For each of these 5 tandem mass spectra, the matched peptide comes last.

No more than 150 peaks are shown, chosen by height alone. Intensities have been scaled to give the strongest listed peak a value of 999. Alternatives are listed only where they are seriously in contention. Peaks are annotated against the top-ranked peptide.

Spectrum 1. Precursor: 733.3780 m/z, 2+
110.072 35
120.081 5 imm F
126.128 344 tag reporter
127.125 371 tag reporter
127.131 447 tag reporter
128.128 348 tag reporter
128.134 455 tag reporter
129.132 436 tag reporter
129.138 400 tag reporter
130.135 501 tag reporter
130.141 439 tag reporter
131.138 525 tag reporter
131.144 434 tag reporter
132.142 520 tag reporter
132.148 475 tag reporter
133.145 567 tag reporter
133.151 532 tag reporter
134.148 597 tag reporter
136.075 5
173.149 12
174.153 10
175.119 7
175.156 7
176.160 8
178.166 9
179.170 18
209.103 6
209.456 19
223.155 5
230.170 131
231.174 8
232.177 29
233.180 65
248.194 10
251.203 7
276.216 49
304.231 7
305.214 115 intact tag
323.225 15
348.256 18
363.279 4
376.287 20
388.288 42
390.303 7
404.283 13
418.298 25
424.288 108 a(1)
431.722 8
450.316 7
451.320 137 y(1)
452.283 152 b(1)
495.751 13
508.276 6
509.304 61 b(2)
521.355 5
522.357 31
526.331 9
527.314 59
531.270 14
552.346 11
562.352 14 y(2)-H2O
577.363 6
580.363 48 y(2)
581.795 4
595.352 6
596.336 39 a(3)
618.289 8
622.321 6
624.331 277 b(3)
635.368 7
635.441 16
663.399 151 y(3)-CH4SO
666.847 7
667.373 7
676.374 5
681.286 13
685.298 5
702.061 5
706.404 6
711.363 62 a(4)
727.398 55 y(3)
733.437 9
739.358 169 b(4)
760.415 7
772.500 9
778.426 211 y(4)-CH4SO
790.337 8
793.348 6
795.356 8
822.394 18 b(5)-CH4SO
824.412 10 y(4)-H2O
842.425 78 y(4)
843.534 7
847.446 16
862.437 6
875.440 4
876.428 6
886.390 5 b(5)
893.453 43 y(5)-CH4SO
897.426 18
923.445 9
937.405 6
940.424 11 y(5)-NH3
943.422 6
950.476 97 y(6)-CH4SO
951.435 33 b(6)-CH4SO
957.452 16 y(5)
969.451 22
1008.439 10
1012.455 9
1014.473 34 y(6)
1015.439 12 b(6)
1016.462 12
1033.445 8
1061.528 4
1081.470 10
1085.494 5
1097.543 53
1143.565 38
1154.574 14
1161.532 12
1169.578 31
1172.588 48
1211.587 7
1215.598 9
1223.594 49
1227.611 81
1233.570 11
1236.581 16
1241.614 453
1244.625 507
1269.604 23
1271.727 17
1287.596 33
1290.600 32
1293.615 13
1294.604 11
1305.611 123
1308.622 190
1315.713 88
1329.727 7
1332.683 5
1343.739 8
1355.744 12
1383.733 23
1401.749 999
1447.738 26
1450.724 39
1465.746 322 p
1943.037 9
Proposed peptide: [TMTpro]-FGN[Deamidated]DM[Oxidation]EK[TMTpro] (confidence 0.99)
PTMs: a TMTpro tag on the N-terminus, deamidation on N3, oxidation on M5 and a TMTpro tag on K7
Theoretical neutral mass: 1464.7416 Da
Mass error: -0.1 ppm
Intensity explained: 71%
Backbone bonds with an ion: 6 of 6
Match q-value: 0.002
Source protein: Myomesin-3 (MYOM3, A0A9F2N3M7)
Taxon: Python bivittatus

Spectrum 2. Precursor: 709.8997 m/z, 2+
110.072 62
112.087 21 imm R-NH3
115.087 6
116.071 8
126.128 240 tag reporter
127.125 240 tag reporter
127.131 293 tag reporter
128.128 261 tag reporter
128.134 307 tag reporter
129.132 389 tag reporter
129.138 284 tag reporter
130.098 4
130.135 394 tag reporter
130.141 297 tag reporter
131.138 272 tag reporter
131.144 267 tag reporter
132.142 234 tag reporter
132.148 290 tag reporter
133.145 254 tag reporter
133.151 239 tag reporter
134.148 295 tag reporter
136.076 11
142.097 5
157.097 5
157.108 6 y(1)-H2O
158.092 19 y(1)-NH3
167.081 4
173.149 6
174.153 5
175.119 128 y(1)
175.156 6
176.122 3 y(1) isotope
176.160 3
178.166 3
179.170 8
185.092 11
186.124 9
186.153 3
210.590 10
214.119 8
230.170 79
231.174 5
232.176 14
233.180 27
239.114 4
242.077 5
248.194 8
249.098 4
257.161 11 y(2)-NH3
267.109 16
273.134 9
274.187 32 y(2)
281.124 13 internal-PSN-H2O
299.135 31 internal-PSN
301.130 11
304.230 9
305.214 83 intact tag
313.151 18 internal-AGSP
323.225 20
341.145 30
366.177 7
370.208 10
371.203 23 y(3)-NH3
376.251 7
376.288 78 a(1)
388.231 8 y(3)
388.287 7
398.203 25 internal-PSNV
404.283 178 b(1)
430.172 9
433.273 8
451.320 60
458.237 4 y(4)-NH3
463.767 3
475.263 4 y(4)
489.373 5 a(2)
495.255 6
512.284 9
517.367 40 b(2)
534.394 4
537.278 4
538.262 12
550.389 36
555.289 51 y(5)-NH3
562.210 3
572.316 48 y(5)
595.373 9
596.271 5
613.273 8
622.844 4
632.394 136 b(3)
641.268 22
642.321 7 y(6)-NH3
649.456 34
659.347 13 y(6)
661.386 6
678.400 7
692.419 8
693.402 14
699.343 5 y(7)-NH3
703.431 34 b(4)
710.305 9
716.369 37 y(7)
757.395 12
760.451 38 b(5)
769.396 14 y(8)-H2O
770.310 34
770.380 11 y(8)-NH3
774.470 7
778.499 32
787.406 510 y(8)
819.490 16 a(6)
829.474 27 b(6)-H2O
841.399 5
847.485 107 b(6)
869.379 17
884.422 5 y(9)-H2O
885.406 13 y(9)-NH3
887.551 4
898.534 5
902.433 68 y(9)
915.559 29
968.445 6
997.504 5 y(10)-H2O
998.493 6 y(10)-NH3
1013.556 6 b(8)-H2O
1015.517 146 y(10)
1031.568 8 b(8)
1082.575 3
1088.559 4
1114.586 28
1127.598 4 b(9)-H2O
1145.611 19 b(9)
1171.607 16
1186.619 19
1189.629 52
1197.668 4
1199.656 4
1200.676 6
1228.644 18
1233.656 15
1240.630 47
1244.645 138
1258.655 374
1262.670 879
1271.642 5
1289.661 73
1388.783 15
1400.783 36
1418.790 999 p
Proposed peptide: [TMTpro]-VLN[Deamidated]AGSPSNVR (confidence 0.99)
PTMs: a TMTpro tag on the N-terminus and deamidation on N3
Theoretical neutral mass: 1417.7850 Da
Mass error: -0.1 ppm
Intensity explained: 74%
Backbone bonds with an ion: 10 of 10
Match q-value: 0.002
Source protein: Synaptopodin-2 (SYNPO2, A0A9F2R280)
Taxon: Python bivittatus

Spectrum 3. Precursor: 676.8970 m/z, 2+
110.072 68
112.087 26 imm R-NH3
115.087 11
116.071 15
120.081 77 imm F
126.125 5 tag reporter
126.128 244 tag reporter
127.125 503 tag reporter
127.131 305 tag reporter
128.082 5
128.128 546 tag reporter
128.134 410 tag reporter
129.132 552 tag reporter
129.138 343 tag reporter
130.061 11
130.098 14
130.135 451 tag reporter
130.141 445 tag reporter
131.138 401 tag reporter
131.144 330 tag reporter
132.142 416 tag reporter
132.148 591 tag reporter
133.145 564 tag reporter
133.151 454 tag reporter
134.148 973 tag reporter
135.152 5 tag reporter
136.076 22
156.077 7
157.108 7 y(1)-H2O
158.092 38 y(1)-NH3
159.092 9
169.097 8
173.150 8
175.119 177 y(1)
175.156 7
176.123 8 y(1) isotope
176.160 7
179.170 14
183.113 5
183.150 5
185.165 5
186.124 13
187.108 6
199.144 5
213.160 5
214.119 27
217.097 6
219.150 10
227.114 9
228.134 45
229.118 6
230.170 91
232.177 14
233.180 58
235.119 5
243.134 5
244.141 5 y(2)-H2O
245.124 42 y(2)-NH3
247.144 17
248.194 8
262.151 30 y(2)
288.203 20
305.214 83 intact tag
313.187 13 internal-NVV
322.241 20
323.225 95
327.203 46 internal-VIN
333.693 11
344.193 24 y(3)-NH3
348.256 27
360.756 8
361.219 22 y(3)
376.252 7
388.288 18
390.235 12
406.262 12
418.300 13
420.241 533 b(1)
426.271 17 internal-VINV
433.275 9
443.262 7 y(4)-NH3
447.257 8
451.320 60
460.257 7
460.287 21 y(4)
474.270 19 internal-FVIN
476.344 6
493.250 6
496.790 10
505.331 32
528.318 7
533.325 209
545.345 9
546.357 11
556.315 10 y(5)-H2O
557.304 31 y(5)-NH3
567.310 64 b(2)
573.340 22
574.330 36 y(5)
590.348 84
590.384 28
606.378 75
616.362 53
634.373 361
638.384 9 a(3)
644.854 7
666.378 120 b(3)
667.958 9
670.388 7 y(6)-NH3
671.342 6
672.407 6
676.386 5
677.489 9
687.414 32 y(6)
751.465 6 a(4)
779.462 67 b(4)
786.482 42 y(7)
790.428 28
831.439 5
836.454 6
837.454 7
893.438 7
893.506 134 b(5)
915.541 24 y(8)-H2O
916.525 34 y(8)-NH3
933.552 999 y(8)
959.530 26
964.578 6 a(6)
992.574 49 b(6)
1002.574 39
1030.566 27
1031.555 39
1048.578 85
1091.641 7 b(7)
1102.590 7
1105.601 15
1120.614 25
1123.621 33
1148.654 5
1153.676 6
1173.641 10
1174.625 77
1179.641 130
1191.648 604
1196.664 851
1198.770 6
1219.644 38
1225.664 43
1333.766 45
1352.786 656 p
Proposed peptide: [TMTpro]-N[Deamidated]FVINVVSR (confidence 0.99)
PTMs: a TMTpro tag on the N-terminus and deamidation on N1
Theoretical neutral mass: 1351.7784 Da
Mass error: +0.7 ppm
Intensity explained: 73%
Backbone bonds with an ion: 8 of 8
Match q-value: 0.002
Source protein: Collagen alpha-2(VI) chain (COL6A2, A0A9F2RAC5)
Taxon: Python bivittatus

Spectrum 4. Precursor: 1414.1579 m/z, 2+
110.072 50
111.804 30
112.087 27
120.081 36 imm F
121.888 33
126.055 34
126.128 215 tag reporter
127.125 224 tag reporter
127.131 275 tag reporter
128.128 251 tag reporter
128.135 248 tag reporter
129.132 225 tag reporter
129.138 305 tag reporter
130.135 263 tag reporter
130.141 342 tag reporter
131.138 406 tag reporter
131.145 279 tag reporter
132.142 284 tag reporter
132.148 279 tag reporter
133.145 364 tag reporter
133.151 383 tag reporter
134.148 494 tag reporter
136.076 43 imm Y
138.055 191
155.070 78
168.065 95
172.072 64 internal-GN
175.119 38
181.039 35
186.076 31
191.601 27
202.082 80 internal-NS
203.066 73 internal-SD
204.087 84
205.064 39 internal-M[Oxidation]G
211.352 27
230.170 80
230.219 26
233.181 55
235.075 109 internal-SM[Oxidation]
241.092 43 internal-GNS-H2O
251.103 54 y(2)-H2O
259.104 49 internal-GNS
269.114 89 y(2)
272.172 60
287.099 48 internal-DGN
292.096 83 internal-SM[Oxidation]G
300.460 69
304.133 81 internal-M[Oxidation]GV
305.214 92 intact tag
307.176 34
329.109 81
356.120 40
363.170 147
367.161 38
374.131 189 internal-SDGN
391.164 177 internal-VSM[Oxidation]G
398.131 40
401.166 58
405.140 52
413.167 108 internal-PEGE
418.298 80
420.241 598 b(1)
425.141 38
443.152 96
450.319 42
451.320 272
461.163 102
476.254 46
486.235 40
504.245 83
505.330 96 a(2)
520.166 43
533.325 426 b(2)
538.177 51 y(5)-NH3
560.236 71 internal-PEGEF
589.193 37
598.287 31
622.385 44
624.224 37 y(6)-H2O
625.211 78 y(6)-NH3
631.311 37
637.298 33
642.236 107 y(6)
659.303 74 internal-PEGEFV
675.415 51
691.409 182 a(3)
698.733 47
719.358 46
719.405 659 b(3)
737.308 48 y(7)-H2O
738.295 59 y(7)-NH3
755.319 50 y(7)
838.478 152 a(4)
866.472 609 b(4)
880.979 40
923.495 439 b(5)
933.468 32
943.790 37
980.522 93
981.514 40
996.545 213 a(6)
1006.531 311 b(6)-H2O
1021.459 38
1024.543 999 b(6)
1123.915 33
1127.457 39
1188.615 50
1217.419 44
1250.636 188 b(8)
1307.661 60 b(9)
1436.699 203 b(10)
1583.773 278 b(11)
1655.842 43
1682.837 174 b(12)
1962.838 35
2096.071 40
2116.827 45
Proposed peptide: [TMTpro]-DIWFGTPEGEFVSM[Oxidation]GVISDGNSY (confidence 0.99)
PTMs: a TMTpro tag on the N-terminus and oxidation on M14
Theoretical neutral mass: 2826.3019 Da
Mass error: -0.2 ppm
Intensity explained: 79%
Backbone bonds with an ion: 14 of 22
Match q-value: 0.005
Source protein: Malate dehydrogenase (MDH1, A0A9F2R429)
Taxon: Python bivittatus
Specificity: one end was not made by the enzyme

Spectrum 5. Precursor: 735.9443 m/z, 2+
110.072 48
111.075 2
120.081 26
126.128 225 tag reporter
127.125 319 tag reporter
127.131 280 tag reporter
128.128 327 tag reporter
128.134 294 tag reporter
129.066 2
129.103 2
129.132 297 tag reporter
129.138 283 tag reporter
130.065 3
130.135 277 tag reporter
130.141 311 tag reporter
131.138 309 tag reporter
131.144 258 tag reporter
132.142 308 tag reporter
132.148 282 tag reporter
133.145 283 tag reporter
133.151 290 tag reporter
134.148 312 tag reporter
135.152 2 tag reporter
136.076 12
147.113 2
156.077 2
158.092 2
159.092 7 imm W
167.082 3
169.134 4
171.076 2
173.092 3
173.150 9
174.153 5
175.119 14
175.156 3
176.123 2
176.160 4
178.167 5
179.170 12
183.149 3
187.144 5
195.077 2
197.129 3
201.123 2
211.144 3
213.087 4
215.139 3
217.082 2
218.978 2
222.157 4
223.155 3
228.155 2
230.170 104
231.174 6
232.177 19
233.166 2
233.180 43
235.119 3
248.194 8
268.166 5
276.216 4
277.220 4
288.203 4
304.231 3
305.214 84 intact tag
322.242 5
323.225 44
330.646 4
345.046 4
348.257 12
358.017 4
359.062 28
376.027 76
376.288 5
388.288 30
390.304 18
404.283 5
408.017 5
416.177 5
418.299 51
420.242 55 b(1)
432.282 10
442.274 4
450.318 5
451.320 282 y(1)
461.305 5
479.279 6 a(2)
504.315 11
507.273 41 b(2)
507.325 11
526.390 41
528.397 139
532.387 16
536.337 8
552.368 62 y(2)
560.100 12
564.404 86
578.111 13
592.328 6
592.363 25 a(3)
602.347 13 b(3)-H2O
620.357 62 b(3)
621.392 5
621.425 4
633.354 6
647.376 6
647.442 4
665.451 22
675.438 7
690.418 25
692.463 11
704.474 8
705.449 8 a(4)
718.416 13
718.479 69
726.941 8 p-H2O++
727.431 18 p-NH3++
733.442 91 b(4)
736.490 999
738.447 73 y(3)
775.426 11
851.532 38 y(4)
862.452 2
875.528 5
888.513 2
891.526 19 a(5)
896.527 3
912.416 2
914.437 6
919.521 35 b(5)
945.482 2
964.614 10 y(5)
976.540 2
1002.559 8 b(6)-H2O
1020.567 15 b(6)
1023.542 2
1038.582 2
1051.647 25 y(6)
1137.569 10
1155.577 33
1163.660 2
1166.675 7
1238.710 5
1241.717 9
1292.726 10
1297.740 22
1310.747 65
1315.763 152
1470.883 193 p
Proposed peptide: [TMTpro]-N[Deamidated]SILWTK[TMTpro] (confidence 0.99)
PTMs: a TMTpro tag on the N-terminus, deamidation on N1 and a TMTpro tag on K7
Theoretical neutral mass: 1469.8739 Da
Mass error: +0.1 ppm
Intensity explained: 69%
Backbone bonds with an ion: 6 of 6
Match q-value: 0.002
Source protein: Titin (TTN, A0A9F5I8Y1)
Taxon: Python bivittatus

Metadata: The sample was prepared from Python bivittatus. Protease used: trypsin. MS used: Q Exactive HF-X. Peaks come from MaxQuant's processed lists, in which most multiply charged fragments are given as 1+.